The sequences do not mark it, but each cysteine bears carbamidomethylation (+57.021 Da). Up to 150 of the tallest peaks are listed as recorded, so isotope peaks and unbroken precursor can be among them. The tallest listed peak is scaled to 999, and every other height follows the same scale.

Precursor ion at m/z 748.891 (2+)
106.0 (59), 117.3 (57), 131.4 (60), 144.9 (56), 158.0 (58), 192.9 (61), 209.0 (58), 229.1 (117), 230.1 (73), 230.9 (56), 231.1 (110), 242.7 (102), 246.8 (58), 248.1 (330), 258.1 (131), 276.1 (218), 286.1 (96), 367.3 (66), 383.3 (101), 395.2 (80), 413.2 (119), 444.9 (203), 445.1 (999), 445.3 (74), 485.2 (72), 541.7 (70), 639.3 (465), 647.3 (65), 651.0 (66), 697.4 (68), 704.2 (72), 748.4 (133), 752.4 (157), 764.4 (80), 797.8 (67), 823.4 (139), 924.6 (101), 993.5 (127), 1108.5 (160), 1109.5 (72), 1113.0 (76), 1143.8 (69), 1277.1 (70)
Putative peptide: QFIDGLALPEEEK[+8.0142]
Chance of being right: 0.99
Elemental formula: C61[13C]6H105N13[15N]2O23 | Share of listed intensity explained: 36% | Backbone bonds with an ion: 7 of 12 | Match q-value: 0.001 | Neutral mass: 1495.767 Da
Peak identities: 248.1 a2, 258.1 b2-H2O, 276.1 b2, 395.2 y3-H2O, 413.2 y3, 639.3 y5, 752.4 y6, 823.4 y7, 993.5 y9, 1108.5 y10, 1109.5 y10 isotope

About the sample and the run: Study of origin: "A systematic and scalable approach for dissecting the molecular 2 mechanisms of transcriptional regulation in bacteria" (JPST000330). The sample comes from Escherichia coli. Proteins were subjected to digestion with trypsin. Measured on LTQ Orbitrap Elite (HCD). Fragment masses are of low resolution, good to about 0.5 m/z.